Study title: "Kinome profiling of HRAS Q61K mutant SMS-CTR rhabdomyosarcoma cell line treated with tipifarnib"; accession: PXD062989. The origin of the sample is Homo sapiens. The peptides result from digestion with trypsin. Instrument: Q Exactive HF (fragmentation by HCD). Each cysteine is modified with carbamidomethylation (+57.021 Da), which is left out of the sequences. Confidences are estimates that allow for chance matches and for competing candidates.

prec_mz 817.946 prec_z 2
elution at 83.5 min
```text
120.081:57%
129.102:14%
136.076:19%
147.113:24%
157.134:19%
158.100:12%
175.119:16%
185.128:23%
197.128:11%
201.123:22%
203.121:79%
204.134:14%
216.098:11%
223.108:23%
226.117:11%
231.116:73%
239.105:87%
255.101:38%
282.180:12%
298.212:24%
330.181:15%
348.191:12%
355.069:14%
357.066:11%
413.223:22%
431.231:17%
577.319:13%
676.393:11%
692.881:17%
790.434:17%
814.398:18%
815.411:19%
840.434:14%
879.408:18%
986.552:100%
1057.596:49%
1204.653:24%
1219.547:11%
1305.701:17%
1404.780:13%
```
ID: MVVTFAPVNVTTEVK
How sure: high, 99%
Modifications: none | Matched intensity: 58% | Bonds covered: 9 of 14 | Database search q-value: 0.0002 | Residues whose order the peaks leave open: M1-V2, P7-V8, T11-V14
What each peak is: 120.081 immonium F, 129.102 y(1)-H2O, 147.113 y(1), 197.128 internal-PV, 201.123 internal-VT, 203.121 a(2), 231.116 b(2), 330.181 b(3), 348.191 internal-VTF, 413.223 b(4)-H2O, 431.231 b(4), 577.319 y(5), 676.393 y(6), 790.434 y(7), 986.552 y(9), 1057.596 y(10), 1204.653 y(11), 1305.701 y(12), 1404.780 y(13)